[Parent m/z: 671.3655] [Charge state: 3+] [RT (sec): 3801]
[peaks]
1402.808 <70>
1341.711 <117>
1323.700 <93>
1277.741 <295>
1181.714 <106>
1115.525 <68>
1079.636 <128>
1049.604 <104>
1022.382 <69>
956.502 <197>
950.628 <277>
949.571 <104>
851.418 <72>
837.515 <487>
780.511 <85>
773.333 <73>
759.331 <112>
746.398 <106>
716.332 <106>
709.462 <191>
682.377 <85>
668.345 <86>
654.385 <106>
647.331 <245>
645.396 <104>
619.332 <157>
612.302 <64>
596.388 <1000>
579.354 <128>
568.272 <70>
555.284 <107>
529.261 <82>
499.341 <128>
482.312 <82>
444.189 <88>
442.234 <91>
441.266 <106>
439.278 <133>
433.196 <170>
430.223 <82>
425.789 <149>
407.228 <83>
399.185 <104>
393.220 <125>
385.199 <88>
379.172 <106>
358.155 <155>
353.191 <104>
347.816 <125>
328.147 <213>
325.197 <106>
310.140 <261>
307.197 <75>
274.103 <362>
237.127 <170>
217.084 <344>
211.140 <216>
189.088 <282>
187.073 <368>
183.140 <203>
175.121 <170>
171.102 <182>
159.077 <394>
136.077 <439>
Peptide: DAVATYNPTELGALPPKVR
Reliability: 0.99
Precursor error: +0.4 ppm; Explained intensity: 39%; Cleavages seen: 10 of 18; Neutral mass: 2011.075 Da; Stretches of unproven order: D1-A2, V3-N7, P8-T9, P16-V18
Ions assigned:
ion	m/z
y(1)	175.121
y(4)	499.341
y(5)	596.388
y(6)	709.462
y(7)	780.511
y(8)	837.515
y(9)	950.628
y(10)	1079.636
y(12)	1277.741
b(2)	187.073
y(4)-NH3	482.312
y(5)-NH3	579.354
a(2)	159.077
immonium Y	136.077

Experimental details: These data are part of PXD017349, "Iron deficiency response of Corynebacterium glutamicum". Organism: Corynebacterium glutamicum ATCC 13032. Conditions of this sample: strain: ATCC 13032; genotype: wild type; material: cells; medium: glucose minimal medium; time: late exponential phase; treatment: regular iron; dose: 36 µM iron. Proteins were subjected to digestion with trypsin. Source instrument: TripleTOF 6600.